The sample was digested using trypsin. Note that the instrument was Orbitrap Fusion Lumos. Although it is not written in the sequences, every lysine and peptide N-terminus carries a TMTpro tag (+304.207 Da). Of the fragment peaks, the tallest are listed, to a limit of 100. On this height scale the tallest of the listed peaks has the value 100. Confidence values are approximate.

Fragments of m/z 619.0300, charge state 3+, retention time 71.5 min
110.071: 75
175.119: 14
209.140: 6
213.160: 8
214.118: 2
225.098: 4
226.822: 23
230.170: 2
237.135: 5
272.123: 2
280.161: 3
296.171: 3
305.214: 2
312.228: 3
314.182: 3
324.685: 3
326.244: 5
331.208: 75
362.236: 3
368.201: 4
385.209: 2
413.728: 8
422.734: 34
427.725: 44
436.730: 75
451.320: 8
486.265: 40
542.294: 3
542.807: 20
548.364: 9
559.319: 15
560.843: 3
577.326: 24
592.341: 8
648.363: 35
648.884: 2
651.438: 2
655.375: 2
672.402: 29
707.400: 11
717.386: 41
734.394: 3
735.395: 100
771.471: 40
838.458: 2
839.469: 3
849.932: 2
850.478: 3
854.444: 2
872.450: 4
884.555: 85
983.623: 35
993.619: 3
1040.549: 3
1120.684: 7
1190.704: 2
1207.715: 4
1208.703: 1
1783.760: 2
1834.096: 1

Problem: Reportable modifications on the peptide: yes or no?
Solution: No modifications to list.

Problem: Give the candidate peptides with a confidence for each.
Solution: GTNASHVLVLIDGVR (99%)

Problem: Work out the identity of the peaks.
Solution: 735.395 = b(5), 884.555 = y(8), 436.730 = b(6)++, 110.071 = imm. H, 331.208 = y(3), 427.725 = b(6)-H2O++, 717.386 = b(5)-H2O, 486.265 = b(7)++, 771.471 = y(7), 983.623 = y(9), 648.363 = b(4), 672.402 = y(6), 577.326 = b(3), 542.807 = b(8)++, 559.319 = y(5), 175.119 = y(1), 707.400 = a(5), 592.341 = b(9)++, 213.160 = internal VL, 1120.684 = y(10), 209.140 = internal HV-CO, 326.244 = internal LVL, 237.135 = internal HV, 225.098 = internal SH, 1207.715 = y(11), 872.450 = b(6), 312.228 = internal VLV, 362.236 = b(1), 314.182 = y(3)-NH3, 560.843 = y(10)++, 542.294 = y(5)-NH3, 280.161 = y(5)++, 655.375 = y(6)-NH3, 385.209 = internal IDGV, 648.884 = b(10)++, 854.444 = b(6)-H2O, 305.214 = intact tag, 272.123 = internal DGV

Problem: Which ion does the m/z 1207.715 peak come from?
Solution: You are looking at y(11) at m/z 1207.715, which corresponds to the last 11 residues (SHVLVLIDGVR), charge 1+.

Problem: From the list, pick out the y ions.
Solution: y1, y3, y5, y6, y7, y8, y9, y10 and y11.